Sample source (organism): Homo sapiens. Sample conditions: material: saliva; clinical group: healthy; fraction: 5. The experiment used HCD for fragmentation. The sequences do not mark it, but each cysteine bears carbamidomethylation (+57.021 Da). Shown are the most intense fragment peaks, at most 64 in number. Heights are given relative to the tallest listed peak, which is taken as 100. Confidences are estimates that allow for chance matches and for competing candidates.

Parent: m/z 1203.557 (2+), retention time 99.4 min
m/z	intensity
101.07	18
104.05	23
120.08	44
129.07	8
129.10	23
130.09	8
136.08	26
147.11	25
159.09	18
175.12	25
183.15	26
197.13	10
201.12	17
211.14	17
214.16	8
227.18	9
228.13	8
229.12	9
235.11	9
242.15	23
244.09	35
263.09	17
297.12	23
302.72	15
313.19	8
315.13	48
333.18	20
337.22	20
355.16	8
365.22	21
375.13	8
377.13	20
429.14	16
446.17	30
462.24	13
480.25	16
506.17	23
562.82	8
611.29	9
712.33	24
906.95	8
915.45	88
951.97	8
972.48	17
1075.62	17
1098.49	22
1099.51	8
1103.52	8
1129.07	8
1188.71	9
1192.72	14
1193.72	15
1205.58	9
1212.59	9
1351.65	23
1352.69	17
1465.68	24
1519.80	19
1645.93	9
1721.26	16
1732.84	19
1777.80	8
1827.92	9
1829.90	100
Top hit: MMNEAPGPINFTMFLTMFGEK (0.99)
Formula: C108H164N24O30S4 | Matched intensity: 64% | Measured neutral mass: 2405.099 Da | Order not shown by the fragments: G7-I9, F11-T12, F14-L15, G19-E20
Fragment ions:
101.07	18	?
104.05	23	imm(M)
120.08	44	imm(F)
129.07	8	?
129.10	23	y1-H2O
130.09	8	y1-NH3
136.08	26	?
147.11	25	y1
159.09	18	?
175.12	25	?
183.15	26	internal PI-CO
197.13	10	?
201.12	17	?
211.14	17	internal PI
214.16	8	?
227.18	9	?
228.13	8	internal IN
229.12	9	?
235.11	9	?
242.15	23	?
244.09	35	internal NE
263.09	17	b2
297.12	23	internal NEA-H2O
302.72	15	?
313.19	8	?
315.13	48	internal NEA
333.18	20	y3
337.22	20	?
355.16	8	internal EAPG
365.22	21	internal PGPI
375.13	8	internal MNE
377.13	20	b3
429.14	16	?
446.17	30	internal MNEA
462.24	13	y4-H2O
480.25	16	y4
506.17	23	b4
562.82	8	?
611.29	9	y5
712.33	24	y6
906.95	8	?
915.45	88	y16 2+
951.97	8	?
972.48	17	y8
1075.62	17	?
1098.49	22	?
1099.51	8	?
1103.52	8	y9
1129.07	8	?
1188.71	9	?
1192.72	14	?
1193.72	15	?
1205.58	9	?
1212.59	9	?
1351.65	23	y11
1352.69	17	?
1465.68	24	y12
1519.80	19	?
1645.93	9	?
1721.26	16	?
1732.84	19	y15
1777.80	8	b16-H2O
1827.92	9	?
1829.90	100	y16